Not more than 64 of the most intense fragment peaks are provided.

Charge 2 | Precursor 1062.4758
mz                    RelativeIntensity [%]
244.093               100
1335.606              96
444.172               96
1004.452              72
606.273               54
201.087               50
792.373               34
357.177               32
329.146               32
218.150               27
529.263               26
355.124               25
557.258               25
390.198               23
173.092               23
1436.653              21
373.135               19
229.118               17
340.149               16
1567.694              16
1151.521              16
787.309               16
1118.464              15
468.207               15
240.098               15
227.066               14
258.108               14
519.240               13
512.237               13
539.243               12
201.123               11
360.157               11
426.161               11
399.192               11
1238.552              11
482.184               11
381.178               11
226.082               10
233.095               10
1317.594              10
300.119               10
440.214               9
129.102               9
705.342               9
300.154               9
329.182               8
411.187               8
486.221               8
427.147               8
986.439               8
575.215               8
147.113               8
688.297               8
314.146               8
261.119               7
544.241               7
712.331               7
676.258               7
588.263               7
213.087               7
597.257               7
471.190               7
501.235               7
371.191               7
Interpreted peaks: [(129.102, "y1-H2O"), (147.113, "y1"), (173.092, "a2"), (201.087, "b2"), (201.123, "y2-NH3"), (213.087, "internal-PD"), (218.150, "y2"), (229.118, "internal-DI"), (233.095, "internal-MT"), (240.098, "internal-EQ-H2O"), (244.093, "internal-QD"), (258.108, "internal-EQ"), (300.119, "internal-PDS"), (329.146, "b3"), (355.124, "internal-EQD-H2O"), (357.177, "internal-QDI"), (360.157, "internal-DIM"), (373.135, "internal-EQD"), (390.198, "y4"), (399.192, "internal-PDSV"), (426.161, "b4-H2O"), (427.147, "b4-NH3"), (444.172, "b4"), (486.221, "internal-EQDI"), (501.235, "y5-H2O"), (519.240, "y5"), (529.263, "a5"), (539.243, "b5-H2O"), (544.241, "internal-PSFPD"), (557.258, "b5"), (588.263, "y6-H2O"), (606.273, "y6"), (688.297, "b6"), (705.342, "y7"), (792.373, "y8"), (986.439, "y10-H2O"), (1004.452, "y10"), (1151.521, "y11"), (1238.552, "y12"), (1317.594, "y13-H2O"), (1335.606, "y13"), (1436.653, "y14"), (1567.694, "y15")]
Sequence: AEQDIMTPSFPDSVSEGDAK
Assignment confidence: high
Calculated monoisotopic mass: 2122.9365 Da | Share of listed intensity explained: 83% | Bond coverage: 16 of 19 | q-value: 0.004 | Specificity: one end was not made by the enzyme

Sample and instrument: The study's record names Spodoptera frugiperda and Trichoplusia ni. Sample conditions: strain: Sf21; material: cells; extract: tryptic peptides, high pH reversed-phase prefractionated; method: MaxQuant Andromeda peak list, HCD FTMS. The proteins had been digested by trypsin. Note that fragments of known charge are reported as if singly charged.